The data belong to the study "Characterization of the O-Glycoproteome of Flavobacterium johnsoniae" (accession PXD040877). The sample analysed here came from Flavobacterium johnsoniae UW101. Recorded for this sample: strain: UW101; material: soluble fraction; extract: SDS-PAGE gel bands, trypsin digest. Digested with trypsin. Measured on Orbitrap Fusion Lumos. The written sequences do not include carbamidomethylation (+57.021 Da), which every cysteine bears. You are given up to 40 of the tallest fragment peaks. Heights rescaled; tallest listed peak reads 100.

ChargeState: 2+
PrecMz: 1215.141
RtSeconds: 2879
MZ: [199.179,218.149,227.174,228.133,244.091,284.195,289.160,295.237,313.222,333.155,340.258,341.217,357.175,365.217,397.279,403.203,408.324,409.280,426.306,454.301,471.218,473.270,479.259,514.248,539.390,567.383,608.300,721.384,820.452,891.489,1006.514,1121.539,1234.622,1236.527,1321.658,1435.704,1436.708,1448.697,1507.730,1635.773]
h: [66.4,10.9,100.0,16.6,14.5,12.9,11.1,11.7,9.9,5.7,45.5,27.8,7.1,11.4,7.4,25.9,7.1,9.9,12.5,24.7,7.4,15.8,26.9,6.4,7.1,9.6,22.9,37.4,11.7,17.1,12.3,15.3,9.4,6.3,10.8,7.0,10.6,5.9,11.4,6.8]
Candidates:
1. LILIGGINEANSIDDAVLENFAK 0.99
Bond coverage: 16 of 22
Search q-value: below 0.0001
Protein: 2-succinyl-5-enolpyruvyl-6-hydroxy-3-cyclohexene-1-carboxylate synthase (menD, A5FG67)
Stretches of unproven order: I4-G6, I7-N8, E9-A10, A22-K23
Assigned peaks: 199.179 (a2); 218.149 (y2); 227.174 (b2); 228.133 (internal-IN); 244.091 (internal-NE); 284.195 (internal-LIG); 333.155 (internal-NFA); 340.258 (b3); 341.217 (internal-LIGG); 357.175 (internal-INE); 365.217 (y3); 397.279 (internal-ILIG); 479.259 (y4); 539.390 (a6); 567.383 (b6); 608.300 (y5); 721.384 (y6); 820.452 (y7); 891.489 (y8); 1006.514 (y9); 1121.539 (y10); 1234.622 (y11); 1321.658 (y12); 1435.704 (y13); 1436.708 (y13 isotope); 1635.773 (y15)